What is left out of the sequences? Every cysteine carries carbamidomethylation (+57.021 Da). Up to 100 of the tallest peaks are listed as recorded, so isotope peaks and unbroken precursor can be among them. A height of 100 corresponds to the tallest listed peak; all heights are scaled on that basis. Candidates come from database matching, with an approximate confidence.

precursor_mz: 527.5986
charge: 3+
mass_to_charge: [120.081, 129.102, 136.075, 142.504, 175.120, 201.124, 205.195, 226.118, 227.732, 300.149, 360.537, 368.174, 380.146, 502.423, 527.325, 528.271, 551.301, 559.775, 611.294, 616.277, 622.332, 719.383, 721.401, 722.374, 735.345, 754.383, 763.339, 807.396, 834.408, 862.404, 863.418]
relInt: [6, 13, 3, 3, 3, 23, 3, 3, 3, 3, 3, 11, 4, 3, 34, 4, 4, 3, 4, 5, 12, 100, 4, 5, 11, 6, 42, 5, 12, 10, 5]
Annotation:
175.120 y(1)
551.301 y(4)
622.332 y(5)
719.383 y(6)
616.277 b(6)
763.339 b(7)
862.404 b(8)
611.294 y(11)-NH3²⁺
735.345 a(7)
834.408 a(8)
120.081 immonium F
136.075 immonium Y
Possible identities:
  ADRTDGFVPANYVR, probability 0.90
Calculated monoisotopic mass: 1579.7743 Da; Explained intensity: 61%; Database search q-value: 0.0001

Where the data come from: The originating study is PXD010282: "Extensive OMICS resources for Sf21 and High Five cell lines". Organisms in this study: Spodoptera frugiperda and Trichoplusia ni. Sample details: strain: High Five; material: cells; extract: tryptic peptides, high pH reversed-phase prefractionated; method: MaxQuant Andromeda peak list, HCD FTMS. The enzyme used for digestion was trypsin. The peak lists were processed by MaxQuant, which moves fragments of known charge to their 1+ m/z.